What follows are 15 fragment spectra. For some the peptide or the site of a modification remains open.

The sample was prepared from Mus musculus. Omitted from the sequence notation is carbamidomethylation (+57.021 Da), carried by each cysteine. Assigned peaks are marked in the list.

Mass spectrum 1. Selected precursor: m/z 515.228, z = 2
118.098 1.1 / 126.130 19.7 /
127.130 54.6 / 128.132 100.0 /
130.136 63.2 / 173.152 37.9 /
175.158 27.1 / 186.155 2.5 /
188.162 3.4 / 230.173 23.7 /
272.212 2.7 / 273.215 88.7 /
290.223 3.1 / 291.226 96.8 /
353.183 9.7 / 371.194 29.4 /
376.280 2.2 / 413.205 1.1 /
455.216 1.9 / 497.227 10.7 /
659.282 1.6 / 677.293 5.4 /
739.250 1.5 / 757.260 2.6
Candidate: unassigned

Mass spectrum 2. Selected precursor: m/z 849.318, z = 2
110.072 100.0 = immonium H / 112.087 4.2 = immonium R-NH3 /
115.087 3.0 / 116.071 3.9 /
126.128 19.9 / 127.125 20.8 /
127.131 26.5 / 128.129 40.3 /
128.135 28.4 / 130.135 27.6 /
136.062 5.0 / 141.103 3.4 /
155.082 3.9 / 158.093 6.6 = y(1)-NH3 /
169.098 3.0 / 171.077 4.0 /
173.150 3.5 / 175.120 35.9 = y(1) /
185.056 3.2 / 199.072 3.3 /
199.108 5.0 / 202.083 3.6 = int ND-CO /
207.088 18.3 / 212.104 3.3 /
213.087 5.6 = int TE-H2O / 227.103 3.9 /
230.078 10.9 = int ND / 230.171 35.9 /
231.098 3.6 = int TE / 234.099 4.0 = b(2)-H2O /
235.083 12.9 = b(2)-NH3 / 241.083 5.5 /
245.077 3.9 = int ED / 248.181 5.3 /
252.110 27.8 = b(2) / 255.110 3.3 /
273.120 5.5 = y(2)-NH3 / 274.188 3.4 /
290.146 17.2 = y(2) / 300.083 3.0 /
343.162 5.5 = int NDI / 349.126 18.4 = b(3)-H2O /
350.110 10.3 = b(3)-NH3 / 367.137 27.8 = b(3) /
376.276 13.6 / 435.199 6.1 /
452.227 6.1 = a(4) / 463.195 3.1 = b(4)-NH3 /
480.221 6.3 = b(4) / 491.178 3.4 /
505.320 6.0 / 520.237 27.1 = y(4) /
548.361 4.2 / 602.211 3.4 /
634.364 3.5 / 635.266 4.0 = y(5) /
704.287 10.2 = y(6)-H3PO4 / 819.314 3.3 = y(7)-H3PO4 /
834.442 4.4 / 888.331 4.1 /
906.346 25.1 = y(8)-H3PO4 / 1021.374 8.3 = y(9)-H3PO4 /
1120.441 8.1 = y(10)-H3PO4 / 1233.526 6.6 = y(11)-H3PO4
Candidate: HNDIVDSDS[Phospho]DTEDR - 90%; HNDIVDS[Phospho]DSDTEDR - 10%
The doubt is over which residue is modified.

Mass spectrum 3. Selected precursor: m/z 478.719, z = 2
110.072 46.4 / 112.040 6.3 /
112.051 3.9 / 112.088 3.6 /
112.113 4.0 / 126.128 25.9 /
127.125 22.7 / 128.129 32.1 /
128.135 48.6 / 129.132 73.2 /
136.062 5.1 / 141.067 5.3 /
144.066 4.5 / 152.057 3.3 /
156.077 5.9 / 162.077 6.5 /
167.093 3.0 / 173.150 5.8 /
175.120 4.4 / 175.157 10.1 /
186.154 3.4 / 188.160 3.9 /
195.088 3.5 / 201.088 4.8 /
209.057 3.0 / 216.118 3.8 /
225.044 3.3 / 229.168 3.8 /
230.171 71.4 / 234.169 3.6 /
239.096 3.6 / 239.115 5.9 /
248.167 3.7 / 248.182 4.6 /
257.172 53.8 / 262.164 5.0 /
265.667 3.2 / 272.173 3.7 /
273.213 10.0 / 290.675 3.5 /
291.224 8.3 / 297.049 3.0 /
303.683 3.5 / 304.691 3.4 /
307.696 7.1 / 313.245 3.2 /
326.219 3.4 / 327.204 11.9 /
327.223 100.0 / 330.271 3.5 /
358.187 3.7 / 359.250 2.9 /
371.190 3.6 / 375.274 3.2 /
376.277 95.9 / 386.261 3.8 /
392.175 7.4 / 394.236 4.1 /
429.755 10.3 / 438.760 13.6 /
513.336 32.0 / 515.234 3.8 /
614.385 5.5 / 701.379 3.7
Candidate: none found

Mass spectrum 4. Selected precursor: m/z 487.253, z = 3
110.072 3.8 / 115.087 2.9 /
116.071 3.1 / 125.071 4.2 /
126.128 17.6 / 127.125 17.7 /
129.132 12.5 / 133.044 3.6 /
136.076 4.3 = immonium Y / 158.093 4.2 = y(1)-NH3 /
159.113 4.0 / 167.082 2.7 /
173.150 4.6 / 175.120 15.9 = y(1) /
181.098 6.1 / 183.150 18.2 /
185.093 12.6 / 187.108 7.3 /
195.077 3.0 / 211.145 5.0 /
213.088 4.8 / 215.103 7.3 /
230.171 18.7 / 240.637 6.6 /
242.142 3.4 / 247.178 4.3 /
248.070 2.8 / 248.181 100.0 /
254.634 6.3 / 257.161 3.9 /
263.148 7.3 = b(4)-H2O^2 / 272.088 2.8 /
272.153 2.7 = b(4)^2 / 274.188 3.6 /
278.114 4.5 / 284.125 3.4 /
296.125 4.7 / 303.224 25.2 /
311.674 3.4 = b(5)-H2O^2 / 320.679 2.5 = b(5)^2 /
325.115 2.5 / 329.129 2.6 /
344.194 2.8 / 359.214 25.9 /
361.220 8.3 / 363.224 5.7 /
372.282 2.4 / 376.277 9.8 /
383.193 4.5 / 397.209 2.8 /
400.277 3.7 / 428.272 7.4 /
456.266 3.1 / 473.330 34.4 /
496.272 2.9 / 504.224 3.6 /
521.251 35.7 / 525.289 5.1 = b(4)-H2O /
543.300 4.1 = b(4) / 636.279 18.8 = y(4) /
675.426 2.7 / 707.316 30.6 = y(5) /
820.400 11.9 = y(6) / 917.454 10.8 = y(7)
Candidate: WSRLPLAFAY[Phospho]R - 90%

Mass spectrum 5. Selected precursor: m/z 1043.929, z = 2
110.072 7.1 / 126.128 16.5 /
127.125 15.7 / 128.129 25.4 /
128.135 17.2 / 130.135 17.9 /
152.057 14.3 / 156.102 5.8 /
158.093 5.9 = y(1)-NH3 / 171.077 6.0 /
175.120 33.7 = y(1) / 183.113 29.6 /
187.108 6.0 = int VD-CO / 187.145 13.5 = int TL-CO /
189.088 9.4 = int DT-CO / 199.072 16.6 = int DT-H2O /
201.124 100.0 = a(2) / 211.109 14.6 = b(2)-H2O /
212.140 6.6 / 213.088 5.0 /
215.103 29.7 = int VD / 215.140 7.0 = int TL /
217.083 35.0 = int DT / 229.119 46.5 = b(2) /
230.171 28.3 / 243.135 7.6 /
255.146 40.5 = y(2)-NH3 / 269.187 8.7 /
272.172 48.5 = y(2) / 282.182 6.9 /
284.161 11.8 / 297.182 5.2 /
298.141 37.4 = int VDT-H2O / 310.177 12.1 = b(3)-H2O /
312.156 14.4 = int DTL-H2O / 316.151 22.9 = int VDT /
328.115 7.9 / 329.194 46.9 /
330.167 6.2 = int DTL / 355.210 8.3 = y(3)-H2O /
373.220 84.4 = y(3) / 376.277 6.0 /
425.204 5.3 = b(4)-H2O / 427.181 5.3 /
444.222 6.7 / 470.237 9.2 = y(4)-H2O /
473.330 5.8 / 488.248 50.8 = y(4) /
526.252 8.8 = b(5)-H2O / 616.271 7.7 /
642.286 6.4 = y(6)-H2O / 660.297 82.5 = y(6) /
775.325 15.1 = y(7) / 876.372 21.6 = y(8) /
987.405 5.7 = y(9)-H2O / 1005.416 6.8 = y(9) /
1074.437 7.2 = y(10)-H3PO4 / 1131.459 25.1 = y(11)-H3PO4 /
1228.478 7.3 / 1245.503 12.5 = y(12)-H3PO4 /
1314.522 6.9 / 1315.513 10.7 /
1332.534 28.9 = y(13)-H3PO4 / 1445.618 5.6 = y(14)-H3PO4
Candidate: EVVDTLSNGS[Phospho]ETDGDDTPR - 98%

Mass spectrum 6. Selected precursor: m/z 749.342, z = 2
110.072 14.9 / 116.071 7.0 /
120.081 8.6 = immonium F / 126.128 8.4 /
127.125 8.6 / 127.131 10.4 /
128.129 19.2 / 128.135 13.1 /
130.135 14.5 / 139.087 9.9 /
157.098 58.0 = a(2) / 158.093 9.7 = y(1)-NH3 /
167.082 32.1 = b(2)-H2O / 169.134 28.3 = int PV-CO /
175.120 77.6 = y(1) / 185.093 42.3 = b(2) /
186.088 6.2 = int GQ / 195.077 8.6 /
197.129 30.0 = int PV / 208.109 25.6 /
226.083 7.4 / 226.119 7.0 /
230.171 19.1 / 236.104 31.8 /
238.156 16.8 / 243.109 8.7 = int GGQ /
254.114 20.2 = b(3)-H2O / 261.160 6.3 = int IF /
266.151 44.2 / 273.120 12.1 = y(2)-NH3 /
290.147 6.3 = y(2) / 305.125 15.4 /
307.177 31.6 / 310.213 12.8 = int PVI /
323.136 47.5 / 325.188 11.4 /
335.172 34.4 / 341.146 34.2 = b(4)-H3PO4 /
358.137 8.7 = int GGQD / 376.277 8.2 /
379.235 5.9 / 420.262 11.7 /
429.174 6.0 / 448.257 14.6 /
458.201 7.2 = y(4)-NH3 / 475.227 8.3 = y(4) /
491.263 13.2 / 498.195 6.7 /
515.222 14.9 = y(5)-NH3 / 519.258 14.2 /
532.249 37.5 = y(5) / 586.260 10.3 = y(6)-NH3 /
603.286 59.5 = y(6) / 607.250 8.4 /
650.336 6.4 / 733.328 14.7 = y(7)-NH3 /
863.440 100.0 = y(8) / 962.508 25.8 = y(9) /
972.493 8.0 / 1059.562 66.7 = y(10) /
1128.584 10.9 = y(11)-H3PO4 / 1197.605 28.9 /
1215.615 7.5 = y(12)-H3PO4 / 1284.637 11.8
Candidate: PSSS[Phospho]PVIFAGGQDR - 85%; PSS[Phospho]SPVIFAGGQDR - 15%
The doubt is over which residue is modified.

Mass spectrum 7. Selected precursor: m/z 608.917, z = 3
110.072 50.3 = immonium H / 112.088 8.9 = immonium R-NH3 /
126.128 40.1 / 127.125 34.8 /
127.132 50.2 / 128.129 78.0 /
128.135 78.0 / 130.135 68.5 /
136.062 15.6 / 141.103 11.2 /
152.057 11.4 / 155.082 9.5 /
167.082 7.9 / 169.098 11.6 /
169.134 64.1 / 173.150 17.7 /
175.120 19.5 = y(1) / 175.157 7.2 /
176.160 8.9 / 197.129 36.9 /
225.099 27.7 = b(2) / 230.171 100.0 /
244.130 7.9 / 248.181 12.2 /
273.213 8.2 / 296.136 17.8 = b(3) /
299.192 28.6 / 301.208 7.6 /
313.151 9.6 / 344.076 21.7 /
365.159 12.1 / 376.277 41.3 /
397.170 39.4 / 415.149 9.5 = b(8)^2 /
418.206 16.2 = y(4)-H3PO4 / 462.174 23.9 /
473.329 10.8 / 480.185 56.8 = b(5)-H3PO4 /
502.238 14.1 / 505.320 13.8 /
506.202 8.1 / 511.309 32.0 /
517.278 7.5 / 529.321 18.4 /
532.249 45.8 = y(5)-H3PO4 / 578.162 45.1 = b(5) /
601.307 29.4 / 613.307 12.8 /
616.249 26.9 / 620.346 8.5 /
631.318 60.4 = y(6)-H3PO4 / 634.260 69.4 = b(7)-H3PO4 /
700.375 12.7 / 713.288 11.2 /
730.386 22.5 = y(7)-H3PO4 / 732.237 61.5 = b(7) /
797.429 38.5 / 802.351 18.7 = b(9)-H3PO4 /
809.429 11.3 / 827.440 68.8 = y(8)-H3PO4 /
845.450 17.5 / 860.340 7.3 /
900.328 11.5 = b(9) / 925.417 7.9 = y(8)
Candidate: HSAS[Phospho]DPGPAPVVNS[Phospho]SSR - 60%; HSAS[Phospho]DPGPAPVVNSSS[Phospho]R - 20%; HSAS[Phospho]DPGPAPVVNSS[Phospho]SR - 15%
The doubt is over which residue is modified.

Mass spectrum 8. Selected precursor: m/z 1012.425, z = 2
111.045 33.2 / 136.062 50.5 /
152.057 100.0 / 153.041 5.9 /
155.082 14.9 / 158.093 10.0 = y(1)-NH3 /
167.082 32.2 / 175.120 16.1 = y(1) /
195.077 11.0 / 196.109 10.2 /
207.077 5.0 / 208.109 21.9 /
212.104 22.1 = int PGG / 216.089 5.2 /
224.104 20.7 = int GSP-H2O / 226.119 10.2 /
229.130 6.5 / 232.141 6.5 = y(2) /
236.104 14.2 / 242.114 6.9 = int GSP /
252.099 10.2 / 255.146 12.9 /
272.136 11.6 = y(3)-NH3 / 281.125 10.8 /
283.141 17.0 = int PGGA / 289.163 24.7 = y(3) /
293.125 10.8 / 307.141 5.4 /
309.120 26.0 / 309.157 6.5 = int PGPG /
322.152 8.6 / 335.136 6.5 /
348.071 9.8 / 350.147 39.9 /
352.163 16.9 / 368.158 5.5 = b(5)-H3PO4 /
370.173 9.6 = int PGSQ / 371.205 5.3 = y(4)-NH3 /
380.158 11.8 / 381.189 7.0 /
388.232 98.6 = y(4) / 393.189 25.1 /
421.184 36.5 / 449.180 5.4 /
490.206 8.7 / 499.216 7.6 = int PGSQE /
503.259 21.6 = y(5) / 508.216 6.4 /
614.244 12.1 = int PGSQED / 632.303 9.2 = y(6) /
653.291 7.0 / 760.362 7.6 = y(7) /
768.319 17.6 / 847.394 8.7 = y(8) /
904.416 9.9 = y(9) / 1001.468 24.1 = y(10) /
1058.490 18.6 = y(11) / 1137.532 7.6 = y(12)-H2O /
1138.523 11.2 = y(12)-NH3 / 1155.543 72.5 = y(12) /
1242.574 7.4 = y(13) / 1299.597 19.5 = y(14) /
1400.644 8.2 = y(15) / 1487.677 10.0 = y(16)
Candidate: SS[Phospho]PGGASTGSPGPGSQEDVGGR - 80%; S[Phospho]SPGGASTGSPGPGSQEDVGGR - 15%
The doubt is over which residue is modified.

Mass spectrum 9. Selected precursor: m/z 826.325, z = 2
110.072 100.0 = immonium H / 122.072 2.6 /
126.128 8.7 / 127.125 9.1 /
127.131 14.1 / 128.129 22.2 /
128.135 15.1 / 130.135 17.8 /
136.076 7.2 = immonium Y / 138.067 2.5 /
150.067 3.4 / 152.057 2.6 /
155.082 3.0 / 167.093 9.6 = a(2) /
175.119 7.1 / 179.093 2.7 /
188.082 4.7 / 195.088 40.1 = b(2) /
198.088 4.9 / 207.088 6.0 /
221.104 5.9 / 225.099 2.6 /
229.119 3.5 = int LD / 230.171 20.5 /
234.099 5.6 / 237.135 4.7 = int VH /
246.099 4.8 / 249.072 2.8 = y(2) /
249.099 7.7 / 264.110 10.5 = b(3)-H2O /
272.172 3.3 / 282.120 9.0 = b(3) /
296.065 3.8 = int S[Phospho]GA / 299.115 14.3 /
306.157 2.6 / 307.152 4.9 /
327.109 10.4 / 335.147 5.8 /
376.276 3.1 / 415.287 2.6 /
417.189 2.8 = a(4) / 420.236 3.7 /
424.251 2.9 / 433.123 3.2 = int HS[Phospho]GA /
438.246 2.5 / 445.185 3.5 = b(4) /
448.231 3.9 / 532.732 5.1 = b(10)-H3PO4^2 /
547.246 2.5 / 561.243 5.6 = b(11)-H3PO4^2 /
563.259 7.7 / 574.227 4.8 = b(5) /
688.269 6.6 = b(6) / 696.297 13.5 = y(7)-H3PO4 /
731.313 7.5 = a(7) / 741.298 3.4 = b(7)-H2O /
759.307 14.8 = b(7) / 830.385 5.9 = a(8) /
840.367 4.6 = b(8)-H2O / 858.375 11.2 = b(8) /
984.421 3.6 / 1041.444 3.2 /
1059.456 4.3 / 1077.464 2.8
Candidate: HGSYENAVHS[Phospho]GALDD - 99%

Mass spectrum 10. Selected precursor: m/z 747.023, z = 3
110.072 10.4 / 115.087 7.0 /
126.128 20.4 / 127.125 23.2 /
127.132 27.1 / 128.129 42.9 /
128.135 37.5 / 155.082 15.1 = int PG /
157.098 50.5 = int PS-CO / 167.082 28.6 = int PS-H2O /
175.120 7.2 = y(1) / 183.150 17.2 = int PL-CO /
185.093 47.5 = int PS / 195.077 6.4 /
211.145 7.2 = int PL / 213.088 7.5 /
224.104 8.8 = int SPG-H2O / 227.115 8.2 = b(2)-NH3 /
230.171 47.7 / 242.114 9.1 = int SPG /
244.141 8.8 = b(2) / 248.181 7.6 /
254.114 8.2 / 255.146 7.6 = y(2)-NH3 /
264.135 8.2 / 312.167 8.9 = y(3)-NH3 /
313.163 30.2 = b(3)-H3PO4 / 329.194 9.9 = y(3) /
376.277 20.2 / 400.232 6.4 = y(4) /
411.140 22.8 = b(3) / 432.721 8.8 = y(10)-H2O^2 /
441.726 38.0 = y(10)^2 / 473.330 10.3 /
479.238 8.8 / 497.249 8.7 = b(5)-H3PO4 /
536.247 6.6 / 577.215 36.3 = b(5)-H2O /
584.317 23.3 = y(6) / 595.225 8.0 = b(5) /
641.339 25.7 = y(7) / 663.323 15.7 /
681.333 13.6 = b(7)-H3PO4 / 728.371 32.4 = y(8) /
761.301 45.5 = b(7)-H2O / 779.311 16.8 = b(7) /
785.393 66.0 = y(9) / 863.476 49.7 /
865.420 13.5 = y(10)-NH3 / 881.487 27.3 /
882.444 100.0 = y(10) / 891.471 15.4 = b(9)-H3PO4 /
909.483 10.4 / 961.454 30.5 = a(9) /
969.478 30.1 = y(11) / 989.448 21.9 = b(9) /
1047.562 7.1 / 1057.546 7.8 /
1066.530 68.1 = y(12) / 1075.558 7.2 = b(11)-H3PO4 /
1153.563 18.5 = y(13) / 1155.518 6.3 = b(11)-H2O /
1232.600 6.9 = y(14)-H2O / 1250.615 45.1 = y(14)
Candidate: SRS[Phospho]PSPSPLPSPSPGSGPSAGPR - 95%

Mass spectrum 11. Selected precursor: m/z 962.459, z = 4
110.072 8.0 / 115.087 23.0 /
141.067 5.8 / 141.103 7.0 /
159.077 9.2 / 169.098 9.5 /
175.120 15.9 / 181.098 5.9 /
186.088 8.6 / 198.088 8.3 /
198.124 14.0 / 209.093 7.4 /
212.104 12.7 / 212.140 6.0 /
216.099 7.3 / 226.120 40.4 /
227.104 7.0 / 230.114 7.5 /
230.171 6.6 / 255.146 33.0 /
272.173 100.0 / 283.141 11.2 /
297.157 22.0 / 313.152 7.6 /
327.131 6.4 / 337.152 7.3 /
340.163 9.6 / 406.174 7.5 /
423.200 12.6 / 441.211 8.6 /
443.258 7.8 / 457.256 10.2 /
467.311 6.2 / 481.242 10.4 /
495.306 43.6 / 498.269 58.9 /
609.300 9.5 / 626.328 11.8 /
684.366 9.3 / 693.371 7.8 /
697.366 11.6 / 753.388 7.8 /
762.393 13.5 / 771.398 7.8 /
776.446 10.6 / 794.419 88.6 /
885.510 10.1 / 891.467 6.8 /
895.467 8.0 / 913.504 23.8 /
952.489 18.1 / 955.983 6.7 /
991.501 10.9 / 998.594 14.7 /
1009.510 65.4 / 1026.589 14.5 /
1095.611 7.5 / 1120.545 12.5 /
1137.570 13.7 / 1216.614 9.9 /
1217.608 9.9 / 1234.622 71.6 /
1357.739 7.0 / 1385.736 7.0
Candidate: no peptide assigned

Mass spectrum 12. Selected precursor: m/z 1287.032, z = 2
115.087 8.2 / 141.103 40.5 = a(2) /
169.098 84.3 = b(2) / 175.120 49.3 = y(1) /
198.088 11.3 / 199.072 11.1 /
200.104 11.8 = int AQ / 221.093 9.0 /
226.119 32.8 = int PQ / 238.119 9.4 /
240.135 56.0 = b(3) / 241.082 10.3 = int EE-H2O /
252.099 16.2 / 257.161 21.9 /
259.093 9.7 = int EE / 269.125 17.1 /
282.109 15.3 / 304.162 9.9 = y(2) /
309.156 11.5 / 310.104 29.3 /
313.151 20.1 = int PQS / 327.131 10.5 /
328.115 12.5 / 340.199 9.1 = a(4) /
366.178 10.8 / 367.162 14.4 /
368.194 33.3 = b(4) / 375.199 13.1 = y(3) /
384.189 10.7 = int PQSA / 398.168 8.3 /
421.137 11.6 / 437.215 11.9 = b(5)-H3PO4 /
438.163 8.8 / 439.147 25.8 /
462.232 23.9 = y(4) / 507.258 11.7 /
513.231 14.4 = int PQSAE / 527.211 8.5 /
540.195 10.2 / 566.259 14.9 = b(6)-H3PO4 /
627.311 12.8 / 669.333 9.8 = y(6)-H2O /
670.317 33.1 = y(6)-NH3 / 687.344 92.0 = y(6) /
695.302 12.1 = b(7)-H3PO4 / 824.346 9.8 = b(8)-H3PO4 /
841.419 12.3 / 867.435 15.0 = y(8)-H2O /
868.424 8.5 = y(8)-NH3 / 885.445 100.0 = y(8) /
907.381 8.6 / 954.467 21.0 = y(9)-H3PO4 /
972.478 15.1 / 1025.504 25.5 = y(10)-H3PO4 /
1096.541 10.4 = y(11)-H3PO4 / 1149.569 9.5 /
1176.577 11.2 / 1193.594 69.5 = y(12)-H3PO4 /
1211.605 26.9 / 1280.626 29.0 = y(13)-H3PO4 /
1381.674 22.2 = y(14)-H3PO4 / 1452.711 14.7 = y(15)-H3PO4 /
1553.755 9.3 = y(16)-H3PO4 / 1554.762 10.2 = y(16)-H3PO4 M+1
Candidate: PAAQS[Phospho]EEETATSPAAS[Phospho]PTPQSAER - 85%; PAAQSEEET[Phospho]ATSPAAS[Phospho]PTPQSAER - 10%
The doubt is over which residue is modified.

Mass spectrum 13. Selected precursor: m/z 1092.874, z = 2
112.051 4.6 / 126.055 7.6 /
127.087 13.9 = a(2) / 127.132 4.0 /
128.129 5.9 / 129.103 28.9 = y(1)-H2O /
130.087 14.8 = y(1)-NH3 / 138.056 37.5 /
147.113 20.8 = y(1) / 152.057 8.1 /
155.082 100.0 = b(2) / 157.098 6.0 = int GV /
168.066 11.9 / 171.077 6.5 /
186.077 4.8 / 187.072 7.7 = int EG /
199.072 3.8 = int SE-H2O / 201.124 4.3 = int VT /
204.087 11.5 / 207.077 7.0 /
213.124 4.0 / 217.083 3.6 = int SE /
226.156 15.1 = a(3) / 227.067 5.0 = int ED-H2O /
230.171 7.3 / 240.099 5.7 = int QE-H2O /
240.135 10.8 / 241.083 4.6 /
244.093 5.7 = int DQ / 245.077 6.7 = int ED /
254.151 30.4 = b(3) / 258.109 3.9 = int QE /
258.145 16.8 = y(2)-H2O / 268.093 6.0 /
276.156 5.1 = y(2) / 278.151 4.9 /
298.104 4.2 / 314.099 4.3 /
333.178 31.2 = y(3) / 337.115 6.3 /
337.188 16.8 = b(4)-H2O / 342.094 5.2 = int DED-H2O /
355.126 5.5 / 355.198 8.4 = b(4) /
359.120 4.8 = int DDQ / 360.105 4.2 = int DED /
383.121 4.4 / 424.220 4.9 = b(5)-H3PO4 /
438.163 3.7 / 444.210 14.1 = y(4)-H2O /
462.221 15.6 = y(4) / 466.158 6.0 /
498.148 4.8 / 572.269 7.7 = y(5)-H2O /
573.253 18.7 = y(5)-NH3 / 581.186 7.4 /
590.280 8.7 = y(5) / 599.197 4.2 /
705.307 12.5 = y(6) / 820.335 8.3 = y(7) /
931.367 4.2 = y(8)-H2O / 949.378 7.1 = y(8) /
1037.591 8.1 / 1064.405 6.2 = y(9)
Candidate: PGVTS[Phospho]TS[Phospho]DSEDEDDQEGEK - 25%; PGVTS[Phospho]TSDS[Phospho]EDEDDQEGEK - 20%; PGVTST[Phospho]S[Phospho]DSEDEDDQEGEK - 15%; PGVTSTS[Phospho]DS[Phospho]EDEDDQEGEK - 15%
The doubt is over which residue is modified.

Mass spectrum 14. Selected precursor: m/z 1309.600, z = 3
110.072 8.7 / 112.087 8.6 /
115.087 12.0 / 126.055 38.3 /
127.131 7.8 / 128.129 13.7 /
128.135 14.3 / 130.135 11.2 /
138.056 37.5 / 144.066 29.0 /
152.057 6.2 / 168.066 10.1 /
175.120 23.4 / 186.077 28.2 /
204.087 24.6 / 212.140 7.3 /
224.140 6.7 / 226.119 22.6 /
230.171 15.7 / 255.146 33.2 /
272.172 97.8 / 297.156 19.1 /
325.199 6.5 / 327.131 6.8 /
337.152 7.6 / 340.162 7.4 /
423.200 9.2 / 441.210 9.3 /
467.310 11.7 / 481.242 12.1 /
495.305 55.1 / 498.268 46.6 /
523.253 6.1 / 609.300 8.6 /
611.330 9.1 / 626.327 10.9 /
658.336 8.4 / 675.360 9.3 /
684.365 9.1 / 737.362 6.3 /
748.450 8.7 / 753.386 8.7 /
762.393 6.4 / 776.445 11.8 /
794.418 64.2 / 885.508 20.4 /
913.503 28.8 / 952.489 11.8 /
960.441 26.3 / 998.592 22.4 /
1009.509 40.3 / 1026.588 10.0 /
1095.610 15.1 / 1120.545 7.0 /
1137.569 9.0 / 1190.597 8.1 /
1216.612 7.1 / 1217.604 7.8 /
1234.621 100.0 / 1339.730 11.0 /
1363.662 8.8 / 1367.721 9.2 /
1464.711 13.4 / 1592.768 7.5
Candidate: no confident match

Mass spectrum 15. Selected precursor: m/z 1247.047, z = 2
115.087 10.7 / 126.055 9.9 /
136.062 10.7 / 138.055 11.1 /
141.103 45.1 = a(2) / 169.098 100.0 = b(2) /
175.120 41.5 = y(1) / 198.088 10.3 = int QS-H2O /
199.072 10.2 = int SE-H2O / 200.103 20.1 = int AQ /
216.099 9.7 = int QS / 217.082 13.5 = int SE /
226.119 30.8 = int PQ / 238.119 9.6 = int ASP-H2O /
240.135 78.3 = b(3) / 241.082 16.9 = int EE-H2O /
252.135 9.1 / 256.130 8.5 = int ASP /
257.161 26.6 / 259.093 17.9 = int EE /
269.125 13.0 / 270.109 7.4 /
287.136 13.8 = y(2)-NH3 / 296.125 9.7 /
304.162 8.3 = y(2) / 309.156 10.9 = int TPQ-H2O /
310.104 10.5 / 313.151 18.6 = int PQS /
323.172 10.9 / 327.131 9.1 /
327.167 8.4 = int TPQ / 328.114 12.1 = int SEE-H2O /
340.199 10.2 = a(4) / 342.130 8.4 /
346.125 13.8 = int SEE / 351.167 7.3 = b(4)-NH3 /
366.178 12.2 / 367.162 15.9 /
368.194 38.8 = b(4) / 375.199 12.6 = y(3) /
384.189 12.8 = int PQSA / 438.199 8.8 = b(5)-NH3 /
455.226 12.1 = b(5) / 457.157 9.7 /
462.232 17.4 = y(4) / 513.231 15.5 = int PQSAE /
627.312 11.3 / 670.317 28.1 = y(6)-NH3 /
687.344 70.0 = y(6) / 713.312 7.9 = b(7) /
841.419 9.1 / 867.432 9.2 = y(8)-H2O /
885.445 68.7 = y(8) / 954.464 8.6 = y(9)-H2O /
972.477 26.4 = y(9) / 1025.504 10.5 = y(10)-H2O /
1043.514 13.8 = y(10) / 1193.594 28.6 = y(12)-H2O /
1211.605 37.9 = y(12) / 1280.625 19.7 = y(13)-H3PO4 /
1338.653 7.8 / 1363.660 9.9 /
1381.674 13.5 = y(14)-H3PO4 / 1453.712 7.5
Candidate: PAAQSEEETATS[Phospho]PAASPTPQSAER - 95%